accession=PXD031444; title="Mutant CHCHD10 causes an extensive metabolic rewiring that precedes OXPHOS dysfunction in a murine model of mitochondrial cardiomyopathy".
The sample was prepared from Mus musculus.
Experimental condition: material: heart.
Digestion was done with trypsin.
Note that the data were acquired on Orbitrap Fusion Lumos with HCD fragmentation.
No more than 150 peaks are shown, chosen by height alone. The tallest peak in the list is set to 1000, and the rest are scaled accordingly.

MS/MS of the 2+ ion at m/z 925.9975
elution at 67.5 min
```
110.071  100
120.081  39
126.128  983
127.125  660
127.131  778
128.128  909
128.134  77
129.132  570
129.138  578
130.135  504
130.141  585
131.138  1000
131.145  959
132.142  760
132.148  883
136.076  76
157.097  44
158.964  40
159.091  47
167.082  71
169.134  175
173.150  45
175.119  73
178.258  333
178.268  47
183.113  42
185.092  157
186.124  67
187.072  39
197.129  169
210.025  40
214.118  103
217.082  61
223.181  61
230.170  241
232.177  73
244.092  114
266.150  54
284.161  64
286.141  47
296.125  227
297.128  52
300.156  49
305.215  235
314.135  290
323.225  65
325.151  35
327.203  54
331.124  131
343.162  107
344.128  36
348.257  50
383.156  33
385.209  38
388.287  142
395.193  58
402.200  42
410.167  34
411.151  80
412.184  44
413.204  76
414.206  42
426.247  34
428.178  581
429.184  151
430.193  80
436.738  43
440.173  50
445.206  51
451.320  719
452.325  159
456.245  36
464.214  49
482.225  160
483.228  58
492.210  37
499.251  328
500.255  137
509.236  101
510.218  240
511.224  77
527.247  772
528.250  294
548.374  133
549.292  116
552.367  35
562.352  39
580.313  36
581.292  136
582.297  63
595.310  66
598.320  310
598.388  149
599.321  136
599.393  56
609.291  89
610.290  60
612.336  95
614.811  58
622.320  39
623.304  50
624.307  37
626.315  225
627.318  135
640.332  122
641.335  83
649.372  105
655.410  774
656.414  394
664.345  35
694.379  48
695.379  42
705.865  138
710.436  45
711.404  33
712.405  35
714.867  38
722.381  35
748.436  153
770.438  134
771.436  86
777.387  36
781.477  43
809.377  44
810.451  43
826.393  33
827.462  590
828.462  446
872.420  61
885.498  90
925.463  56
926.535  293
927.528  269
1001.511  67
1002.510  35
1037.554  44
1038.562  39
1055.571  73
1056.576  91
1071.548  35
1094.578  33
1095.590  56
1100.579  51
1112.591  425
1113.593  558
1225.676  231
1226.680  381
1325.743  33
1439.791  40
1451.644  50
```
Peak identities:
| m/z | ion |
|---|---|
| 451.320 | y1 +K[+304.2071] |
| 598.388 | y2 +F |
| 655.410 | y3 +G |
| 770.438 | y4 +D |
| 827.462 | y5 +G |
| 1055.571 | y7 +EV |
| 1112.591 | y8 +G |
| 1225.676 | y9 +L |
| 197.129 | b2 +VP |
| 284.161 | b3 +S |
| 413.204 | b4 +E |
| 527.247 | b5 +N |
| 626.315 | b6 +V |
| 1037.554 | y7-H2O |
| 1094.578 | y8-H2O |
| 266.150 | b3-H2O |
| 395.193 | b4-H2O |
| 509.236 | b5-H2O |
| 510.218 | b5-NH3 |
| 609.291 | b6-NH3 |
| 169.134 | a2 |
| 385.209 | a4 |
| 499.251 | a5 |
| 598.320 | a6 |
| 286.141 | internal GEV |
| 296.125 | internal PSE-H2O |
| 300.156 | internal LGE |
| 314.135 | internal PSE |
| 325.151 | internal ENV-H2O |
| 327.203 | internal NVL |
| 331.124 | internal SEN |
| 343.162 | internal ENV |
| 428.178 | internal PSEN |
| 430.193 | internal SENV |
| 456.245 | internal ENVL |
| 640.332 | internal PSENVL |
| 120.081 | F immonium |
| 305.215 | tag ion |
| 126.128 | reporter ion |
| 127.125 | reporter ion |
| 127.131 | reporter ion |
| 128.128 | reporter ion |
| 128.134 | reporter ion |
| 129.132 | reporter ion |
| 129.138 | reporter ion |
| 130.135 | reporter ion |
| 130.141 | reporter ion |
| 131.138 | reporter ion |
| 131.145 | reporter ion |
| 132.142 | reporter ion |
| 132.148 | reporter ion |
| 297.128 | internal PSE-H2O iso1 |
| 414.206 | b4 iso1 |
| 429.184 | internal PSEN iso1 |
| 452.325 | y1 iso1 |
| 500.255 | a5 iso1 |
| 511.224 | b5-NH3 iso1 |
| 528.250 | b5 iso1 |
| 599.321 | a6 iso1 |
| 599.393 | y2 iso1 |
| 610.290 | b6-NH3 iso1 |
| 627.318 | b6 iso1 |
| 641.335 | internal PSENVL iso1 |
| 656.414 | y3 iso1 |
| 771.436 | y4 iso1 |
| 828.462 | y5 iso1 |
| 1038.562 | y7-H2O iso1 |
| 1056.576 | y7 iso1 |
| 1113.593 | y8 iso1 |
Call: VPSENVLGEVGDGFK[+304.2071], confident, 99%
Molecular formula: C76[13C]7H132N18[15N]2O27
Calculated monoisotopic mass: 1849.9746 Da
Error: +3.1 ppm
Bonds covered: 12 of 14
Organism: Mus musculus
Measured neutral mass: 1849.980 Da